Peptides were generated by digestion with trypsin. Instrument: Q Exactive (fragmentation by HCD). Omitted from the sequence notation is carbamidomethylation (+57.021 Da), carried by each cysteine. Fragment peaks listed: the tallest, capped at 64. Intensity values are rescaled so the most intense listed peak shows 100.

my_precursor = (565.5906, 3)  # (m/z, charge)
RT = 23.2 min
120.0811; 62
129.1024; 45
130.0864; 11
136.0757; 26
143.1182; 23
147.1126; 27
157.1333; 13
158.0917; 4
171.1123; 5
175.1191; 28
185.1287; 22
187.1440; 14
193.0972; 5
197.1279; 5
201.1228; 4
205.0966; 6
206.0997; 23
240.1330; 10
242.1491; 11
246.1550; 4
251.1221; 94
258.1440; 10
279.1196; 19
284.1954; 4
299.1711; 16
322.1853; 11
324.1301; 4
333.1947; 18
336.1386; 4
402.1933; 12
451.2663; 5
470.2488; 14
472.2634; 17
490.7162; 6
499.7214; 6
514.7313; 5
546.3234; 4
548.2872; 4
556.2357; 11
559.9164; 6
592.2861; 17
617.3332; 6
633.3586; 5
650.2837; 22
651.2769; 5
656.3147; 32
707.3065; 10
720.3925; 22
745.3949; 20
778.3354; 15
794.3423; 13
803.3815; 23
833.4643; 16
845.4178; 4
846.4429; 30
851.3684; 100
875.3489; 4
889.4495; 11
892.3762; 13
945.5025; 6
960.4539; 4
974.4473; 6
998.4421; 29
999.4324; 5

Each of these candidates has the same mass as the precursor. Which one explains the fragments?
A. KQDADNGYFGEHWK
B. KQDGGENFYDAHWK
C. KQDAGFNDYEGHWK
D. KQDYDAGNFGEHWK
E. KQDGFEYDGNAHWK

D, namely KQDYDAGNFGEHWK. Matching the b and y ions to the spectrum gives 7 for A, 4 for B, 4 for C, 10 for D and 3 for E.

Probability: 0.99
Ions assigned: 147.1126 is y1 | 333.1947 is y2 | 470.2488 is y3 | 656.3147 is y5 | 803.3815 is y6 | 402.1933 is y6++ | 974.4473 is y8 | 650.2837 is b5 | 778.3354 is b7 | 892.3762 is b8 | 129.1024 is y1-H2O | 130.0864 is y1-NH3 | 514.7313 is y9-NH3++ | 240.1330 is b2-NH3 | 120.0811 is b2-H2O++ | 875.3489 is b8-NH3 | 559.9164 is prec-NH3+++ | 324.1301 is internal GEH | 136.0757 is immonium Y
Likely interfering peptide: MFGSDSCVAR (2+), giving 175.1191 is y1 | 246.1550 is y2 | 336.1386 is b3 | 592.2861 is y5 | 794.3423 is y7 | 851.3684 is y8